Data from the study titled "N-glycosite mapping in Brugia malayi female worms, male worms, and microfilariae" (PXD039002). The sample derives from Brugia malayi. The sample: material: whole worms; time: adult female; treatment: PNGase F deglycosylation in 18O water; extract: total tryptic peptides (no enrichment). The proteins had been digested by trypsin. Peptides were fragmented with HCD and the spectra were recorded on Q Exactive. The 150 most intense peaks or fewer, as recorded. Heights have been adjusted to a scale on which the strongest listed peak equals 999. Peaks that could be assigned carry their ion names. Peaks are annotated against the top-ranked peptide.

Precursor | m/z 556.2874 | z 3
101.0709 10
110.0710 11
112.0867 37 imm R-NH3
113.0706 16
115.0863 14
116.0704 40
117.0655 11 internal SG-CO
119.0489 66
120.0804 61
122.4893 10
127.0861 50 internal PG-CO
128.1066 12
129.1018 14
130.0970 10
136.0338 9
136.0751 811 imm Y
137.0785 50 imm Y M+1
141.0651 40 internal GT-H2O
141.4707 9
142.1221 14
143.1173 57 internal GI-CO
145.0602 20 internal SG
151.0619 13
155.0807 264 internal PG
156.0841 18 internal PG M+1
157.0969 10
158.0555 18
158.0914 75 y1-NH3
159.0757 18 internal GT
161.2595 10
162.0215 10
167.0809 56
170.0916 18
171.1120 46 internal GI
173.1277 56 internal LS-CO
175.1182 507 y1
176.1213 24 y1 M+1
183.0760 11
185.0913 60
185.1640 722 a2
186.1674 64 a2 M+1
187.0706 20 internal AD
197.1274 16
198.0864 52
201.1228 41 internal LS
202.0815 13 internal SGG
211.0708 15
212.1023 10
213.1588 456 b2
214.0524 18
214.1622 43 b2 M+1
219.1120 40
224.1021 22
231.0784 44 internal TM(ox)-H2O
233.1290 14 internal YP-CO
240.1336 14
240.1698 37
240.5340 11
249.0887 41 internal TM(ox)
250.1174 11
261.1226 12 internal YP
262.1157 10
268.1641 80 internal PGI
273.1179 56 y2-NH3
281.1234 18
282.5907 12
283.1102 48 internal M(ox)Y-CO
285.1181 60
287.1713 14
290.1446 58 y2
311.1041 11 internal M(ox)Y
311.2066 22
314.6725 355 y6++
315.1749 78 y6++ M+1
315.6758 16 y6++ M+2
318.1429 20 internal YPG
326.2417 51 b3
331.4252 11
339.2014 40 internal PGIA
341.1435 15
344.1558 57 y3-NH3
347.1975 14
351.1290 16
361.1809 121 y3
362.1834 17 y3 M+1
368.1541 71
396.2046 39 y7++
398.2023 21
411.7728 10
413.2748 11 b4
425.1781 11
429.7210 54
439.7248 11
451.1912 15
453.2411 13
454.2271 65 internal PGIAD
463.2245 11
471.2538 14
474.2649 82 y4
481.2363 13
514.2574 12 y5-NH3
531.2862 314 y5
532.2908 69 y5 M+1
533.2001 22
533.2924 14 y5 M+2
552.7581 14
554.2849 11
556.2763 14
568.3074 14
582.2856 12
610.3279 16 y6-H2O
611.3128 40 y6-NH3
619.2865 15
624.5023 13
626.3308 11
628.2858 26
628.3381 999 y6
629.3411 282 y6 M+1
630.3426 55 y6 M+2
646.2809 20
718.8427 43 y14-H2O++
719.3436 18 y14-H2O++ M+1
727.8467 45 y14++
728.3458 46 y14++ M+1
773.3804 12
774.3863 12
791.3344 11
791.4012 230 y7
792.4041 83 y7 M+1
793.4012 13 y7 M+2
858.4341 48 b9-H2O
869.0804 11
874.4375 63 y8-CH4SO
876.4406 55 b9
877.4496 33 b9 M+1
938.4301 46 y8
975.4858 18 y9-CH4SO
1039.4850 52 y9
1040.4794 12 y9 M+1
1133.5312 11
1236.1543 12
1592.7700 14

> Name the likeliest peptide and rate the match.
IVLSGGTTM(ox)YPGIADR
Posterior probability: 99%

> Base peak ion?
The peak at m/z 628.3381 belongs to y6, i.e. the last 6 residues (PGIADR), charge 1+.

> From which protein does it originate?
Actin 1, putative (Bm9237, A0A1P6C3D2), residues 298 to 313.

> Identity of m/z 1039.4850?
Peak at m/z 1039.4850, assigned y9: the last 9 residues (TMYPGIADR), charge 1+.